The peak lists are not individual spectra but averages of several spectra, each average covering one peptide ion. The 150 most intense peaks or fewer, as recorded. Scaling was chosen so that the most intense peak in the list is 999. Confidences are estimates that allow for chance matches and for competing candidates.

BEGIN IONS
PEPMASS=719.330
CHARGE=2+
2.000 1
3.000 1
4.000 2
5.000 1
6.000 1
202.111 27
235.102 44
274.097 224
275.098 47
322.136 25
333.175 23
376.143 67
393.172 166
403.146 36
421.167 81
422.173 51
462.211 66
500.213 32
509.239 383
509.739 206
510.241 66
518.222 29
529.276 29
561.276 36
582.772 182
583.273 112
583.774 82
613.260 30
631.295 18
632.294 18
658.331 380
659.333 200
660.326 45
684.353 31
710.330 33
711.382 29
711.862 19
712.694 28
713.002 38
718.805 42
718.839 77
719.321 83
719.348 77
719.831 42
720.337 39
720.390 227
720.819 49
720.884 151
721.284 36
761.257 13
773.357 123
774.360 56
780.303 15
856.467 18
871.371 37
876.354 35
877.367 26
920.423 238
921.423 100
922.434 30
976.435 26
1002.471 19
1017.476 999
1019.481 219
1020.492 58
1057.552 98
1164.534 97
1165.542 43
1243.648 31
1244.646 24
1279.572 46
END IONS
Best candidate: SADFPFDPVEGEK
Reliability: 0.99
Formula: C65H92N14O23
Calculated monoisotopic mass: 1436.6460 Da
Bond coverage: 9 of 12
Peak labels: 1017.48 is y9, 509.24 is y9++, 658.33 is y6, 920.42 is y8, 274.10 is b3, 509.74 is y9++ isotope, 659.33 is y6 isotope, 582.77 is y10++, 393.17 is a4, 773.36 is y7, 583.27 is y10++ isotope, 921.42 is y8 isotope, 1164.53 is y10, 719.32 is parent++, 583.77 is y10++ 2nd isotope, 421.17 is b4, 462.21 is y4, 510.24 is y9++ 2nd isotope, 774.36 is y7 isotope, 275.10 is b3 isotope, 1279.57 is y11, 660.33 is y6 2nd isotope, 1165.54 is y10 isotope, 719.83 is parent++ isotope, 720.34 is parent++ 2nd isotope, 561.28 is y5, 403.15 is b4-H2O, 710.33 is parent-H2O++, 500.21 is b5-H2O, 922.43 is y8 2nd isotope, 518.22 is b5, 976.44 is b9, 333.18 is y3, 631.30 is y11-H2O++, 780.30 is b7

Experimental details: The biological source of the sample is Zea mays. Fragmentation technique: CID.